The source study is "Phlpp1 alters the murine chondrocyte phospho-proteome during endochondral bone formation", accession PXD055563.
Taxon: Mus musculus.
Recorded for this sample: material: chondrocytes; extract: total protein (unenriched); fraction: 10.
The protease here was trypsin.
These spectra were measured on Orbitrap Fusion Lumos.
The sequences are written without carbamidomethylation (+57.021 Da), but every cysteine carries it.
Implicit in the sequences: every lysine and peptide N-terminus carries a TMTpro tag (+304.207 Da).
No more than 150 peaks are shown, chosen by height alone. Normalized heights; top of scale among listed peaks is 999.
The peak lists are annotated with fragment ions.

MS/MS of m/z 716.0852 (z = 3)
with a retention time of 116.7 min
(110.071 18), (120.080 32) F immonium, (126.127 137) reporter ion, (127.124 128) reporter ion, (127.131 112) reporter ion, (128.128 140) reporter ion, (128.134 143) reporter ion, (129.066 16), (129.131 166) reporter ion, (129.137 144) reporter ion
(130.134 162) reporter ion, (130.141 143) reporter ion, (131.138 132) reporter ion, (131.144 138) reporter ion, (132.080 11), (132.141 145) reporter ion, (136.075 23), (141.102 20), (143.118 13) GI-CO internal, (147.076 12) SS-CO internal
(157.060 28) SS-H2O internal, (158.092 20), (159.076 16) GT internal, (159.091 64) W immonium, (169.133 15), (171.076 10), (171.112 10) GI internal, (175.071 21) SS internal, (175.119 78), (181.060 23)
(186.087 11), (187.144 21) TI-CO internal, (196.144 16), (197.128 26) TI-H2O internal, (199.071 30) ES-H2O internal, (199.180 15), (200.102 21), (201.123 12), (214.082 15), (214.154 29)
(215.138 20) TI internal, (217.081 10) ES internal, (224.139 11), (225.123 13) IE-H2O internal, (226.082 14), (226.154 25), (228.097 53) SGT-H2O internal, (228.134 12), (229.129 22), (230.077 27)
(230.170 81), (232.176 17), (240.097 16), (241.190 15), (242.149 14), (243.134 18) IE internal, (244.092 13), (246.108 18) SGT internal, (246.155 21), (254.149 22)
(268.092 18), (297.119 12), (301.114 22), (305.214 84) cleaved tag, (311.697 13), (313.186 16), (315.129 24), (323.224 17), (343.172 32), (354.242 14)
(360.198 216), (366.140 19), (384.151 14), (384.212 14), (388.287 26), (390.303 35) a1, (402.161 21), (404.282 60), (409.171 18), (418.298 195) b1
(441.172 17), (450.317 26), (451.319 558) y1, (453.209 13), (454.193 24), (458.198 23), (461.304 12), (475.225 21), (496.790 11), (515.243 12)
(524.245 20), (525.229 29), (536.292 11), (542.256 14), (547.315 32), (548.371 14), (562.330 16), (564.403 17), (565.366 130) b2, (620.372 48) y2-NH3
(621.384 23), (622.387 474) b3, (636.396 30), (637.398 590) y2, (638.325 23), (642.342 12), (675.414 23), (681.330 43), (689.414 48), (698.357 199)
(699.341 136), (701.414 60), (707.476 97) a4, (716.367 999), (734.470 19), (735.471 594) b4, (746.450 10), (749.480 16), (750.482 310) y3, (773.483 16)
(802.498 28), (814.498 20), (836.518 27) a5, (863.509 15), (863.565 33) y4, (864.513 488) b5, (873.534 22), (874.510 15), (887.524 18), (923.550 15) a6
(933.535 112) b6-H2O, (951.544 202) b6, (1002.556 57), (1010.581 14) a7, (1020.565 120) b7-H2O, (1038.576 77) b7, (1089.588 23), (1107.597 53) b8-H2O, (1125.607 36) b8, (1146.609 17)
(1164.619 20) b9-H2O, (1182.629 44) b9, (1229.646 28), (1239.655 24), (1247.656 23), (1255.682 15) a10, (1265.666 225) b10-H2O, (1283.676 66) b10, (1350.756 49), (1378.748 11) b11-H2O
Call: LFGIESSSGTILWK
Confidence in the match: secure, 99%
Elemental formula: C88[13C]14H162N18[15N]4O27
Calculated monoisotopic mass: 2145.2331 Da
Matched intensity: 66%
Backbone bonds with an ion: 13 of 13
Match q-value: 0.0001
Taxon: Mus musculus
Neutral mass: 2145.234 Da
Order not shown by the fragments: none